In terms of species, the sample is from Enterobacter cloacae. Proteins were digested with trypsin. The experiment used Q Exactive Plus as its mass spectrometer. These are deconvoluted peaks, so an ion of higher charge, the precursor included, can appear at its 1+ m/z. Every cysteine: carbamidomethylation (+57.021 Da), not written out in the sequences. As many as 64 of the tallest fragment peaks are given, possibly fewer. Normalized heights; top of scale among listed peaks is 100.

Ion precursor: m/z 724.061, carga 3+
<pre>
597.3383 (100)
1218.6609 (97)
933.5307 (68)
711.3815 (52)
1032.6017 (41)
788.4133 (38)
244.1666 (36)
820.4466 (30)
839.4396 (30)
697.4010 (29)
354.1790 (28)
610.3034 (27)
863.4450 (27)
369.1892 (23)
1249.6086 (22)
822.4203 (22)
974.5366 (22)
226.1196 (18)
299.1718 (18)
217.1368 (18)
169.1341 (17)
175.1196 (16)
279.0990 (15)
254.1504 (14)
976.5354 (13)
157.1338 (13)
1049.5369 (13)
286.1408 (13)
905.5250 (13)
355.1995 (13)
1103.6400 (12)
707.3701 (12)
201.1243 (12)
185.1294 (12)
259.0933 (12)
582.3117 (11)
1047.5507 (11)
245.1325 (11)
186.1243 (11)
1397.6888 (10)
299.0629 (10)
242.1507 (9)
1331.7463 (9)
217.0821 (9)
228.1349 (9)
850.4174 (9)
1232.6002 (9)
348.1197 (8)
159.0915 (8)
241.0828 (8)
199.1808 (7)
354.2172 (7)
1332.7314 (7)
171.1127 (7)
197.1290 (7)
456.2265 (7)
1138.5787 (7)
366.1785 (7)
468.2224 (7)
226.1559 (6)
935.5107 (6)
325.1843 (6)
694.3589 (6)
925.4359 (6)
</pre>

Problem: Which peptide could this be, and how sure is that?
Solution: LMLDHPLIVADLQNPQQPK (0.99)

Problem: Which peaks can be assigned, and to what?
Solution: internal-VA at 171.1127; a2+ at 217.1368; internal-PQ at 226.1196; y2-H2O+ at 226.1559; internal-LQ at 242.1507; y2+ at 244.1666; b2+ at 245.1325; internal-VAD at 286.1408; y5++ at 299.1718; b6++ at 354.1790; y3-H2O+ at 354.2172; y3-NH3+ at 355.1995; internal-LDH at 366.1785; internal-QNPQ at 468.2224; a5+ at 582.3117; y5+ at 597.3383; b5+ at 610.3034; y6-NH3+ at 694.3589; y6+ at 711.3815; b7+ at 820.4466; y7-NH3+ at 822.4203; y7+ at 839.4396; b8+ at 933.5307; b9+ at 1032.6017; y9-H2O+ at 1049.5369; b10+ at 1103.6400; y10+ at 1138.5787; b11+ at 1218.6609; b12+ at 1331.7463; y12-H2O+ at 1332.7314

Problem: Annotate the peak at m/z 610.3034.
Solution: That peak, m/z 610.3034, is b5+: the first 5 residues (LMLDH), charge 1+.